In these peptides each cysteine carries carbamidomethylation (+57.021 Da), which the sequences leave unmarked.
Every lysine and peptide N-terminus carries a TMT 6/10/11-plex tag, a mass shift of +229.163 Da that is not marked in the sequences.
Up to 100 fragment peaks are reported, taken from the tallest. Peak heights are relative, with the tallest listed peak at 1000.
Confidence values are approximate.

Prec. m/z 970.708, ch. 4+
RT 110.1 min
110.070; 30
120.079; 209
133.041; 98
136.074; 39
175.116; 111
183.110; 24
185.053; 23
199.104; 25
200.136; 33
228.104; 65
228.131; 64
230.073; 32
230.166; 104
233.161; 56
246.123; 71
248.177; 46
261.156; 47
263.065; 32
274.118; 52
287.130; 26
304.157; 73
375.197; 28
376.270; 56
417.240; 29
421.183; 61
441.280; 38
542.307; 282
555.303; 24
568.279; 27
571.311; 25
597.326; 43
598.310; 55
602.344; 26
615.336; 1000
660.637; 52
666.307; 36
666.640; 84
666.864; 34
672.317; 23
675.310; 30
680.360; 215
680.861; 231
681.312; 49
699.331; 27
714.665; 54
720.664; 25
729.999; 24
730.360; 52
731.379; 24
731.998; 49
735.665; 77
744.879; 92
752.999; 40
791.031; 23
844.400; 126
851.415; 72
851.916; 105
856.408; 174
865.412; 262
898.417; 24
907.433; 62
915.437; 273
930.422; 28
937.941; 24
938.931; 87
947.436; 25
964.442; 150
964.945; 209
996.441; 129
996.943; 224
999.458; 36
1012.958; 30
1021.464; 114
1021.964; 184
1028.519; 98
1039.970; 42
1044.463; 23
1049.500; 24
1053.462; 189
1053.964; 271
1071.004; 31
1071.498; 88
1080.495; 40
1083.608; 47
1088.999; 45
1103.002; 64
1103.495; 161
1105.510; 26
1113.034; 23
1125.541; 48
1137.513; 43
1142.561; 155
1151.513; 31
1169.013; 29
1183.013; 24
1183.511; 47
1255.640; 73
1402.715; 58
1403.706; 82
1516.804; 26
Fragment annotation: 175.116 is y1; 304.157 is y2; 417.240 is y3; 615.336 is y5; 730.360 is y6; 844.400 is y7; 915.437 is y8; 1028.519 is y9; 1142.561 is y10; 1255.640 is y11; 1402.715 is y12; 441.280 is b3²⁺; 1083.608 is b5; 542.307 is b5²⁺; 680.360 is b7²⁺; 744.879 is b8²⁺; 865.412 is b11²⁺; 938.931 is b12²⁺; 996.441 is b13²⁺; 1053.462 is b14²⁺; 1103.002 is b15²⁺; 1183.013 is b16²⁺; 287.130 is y2-NH3; 597.326 is y5-H2O; 598.310 is y5-NH3; 898.417 is y8-NH3; 1125.541 is y10-NH3; 856.408 is b11-H2O²⁺; 930.422 is b12-NH3²⁺; 1044.463 is b14-H2O²⁺; 199.104 is internal PT; 200.136 is internal LN-CO; 228.131 is internal LN; 230.073 is internal DN; 233.161 is internal LF-CO; 246.123 is internal CL-CO; 261.156 is internal LF; 263.065 is internal M[+15.9949]D; 274.118 is internal CL; 375.197 is internal FLN; 421.183 is internal CLF; 120.079 is immonium F; 133.041 is immonium C(cam); 230.166 is intact tag; 680.861 is b7²⁺ 13C; 996.943 is b13²⁺ 13C; 1053.964 is b14²⁺ 13C; 1103.495 is b15²⁺ 13C; 1183.511 is b16²⁺ 13C; 1403.706 is y12 13C
Call: FFKSDFEEN[-17.0265]GSM[+15.9949]DNVCLFLNLANDPTIER
Probability correct: 0.70
Other candidates: anything else 0.30

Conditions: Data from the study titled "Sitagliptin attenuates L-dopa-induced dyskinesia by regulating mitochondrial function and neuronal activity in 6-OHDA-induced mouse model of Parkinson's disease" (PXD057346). The sample originates from Mus musculus. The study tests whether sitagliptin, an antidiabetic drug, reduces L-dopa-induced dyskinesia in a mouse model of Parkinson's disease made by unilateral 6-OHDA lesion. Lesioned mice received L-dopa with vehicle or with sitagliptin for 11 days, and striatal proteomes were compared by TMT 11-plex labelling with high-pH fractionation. Conditions of this sample: run type: fraction series; material: striatum; mixed conditions: vehicle + L-dopa and sitagliptin + L-dopa; fraction: fraction 07. Cleavage enzyme: trypsin. Instrument: Orbitrap Exploris 240, HCD.